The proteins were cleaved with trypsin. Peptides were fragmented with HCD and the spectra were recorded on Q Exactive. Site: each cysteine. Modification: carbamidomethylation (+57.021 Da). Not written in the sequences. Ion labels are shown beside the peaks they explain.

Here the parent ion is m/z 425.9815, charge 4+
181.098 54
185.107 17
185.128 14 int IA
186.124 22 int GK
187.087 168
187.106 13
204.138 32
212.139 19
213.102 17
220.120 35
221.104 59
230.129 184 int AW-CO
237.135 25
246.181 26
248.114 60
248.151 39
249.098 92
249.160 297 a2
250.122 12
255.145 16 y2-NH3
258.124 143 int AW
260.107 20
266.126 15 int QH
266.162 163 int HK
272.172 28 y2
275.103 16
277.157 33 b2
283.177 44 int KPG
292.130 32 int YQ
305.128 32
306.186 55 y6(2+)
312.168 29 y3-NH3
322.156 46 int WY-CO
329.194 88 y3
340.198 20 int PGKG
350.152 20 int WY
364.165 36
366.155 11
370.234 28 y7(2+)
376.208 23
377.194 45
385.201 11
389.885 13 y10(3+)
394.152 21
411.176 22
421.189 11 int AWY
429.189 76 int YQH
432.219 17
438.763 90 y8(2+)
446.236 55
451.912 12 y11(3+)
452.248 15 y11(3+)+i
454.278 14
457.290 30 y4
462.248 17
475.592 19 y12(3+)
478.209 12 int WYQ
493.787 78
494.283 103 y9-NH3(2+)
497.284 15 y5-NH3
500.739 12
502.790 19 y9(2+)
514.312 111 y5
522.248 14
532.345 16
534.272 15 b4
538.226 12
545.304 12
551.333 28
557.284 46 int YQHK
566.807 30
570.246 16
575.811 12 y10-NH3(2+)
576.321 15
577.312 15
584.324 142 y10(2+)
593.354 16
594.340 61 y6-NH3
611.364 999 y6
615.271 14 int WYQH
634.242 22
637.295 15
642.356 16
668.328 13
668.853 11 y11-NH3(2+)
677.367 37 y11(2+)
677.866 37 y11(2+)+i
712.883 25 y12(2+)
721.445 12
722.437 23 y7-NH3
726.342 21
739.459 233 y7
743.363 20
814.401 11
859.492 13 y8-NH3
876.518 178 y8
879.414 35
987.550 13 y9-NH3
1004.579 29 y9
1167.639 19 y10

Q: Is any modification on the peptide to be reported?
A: No modification to report.

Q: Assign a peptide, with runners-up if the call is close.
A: {"YIAWYQHKPGKGPR": "almost certain"}

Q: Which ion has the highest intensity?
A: m/z 611.364 represents y6, namely the last 6 residues (PGKGPR), charge 1+.

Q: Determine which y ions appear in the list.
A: y2, y3, y4, y5, y6, y7, y8, y9, y10, y11 and y12.